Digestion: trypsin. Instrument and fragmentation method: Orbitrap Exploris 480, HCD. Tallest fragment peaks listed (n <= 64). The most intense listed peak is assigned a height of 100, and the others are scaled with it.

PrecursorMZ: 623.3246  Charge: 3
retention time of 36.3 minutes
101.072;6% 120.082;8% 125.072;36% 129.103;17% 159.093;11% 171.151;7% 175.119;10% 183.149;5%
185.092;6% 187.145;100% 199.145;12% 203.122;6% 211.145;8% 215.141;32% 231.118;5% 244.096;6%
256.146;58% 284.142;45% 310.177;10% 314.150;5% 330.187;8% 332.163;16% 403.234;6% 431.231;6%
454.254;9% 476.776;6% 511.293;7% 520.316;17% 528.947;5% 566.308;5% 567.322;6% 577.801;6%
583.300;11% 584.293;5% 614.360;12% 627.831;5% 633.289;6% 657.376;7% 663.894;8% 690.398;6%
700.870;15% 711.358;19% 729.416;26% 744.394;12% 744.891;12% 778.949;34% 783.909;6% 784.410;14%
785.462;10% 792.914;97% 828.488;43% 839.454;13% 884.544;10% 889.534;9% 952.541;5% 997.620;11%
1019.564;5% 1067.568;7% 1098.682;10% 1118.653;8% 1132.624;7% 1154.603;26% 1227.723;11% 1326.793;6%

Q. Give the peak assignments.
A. 175.119 = y1 +R, 454.254 = y4 +AAH, 583.300 = y5 +E, 711.358 = y6 +Q, 839.454 = y7 +K, 952.541 = y8 +I, 476.776 = y8++, 1067.568 = y9 +D, 1154.603 = y10 +S, 577.801 = y10++, 700.870 = y12++ +FV, 744.394 = y13++ +S, 792.914 = y14++ +P, 528.947 = y14+++, 284.142 = b2 +PW, 783.909 = y14-H2O++, 784.410 = y14-NH3++, 256.146 = a2, 314.150 = internal-PSF-H2O, 332.163 = internal-PSF, 431.231 = internal-PSFV, 633.289 = internal-PSFVSD, 101.072 = imm(Q), 120.082 = imm(F), 159.093 = imm(W), 744.891 = y13++ isotope

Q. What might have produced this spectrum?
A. PWPSFVSDIKQEAAHR (very strong)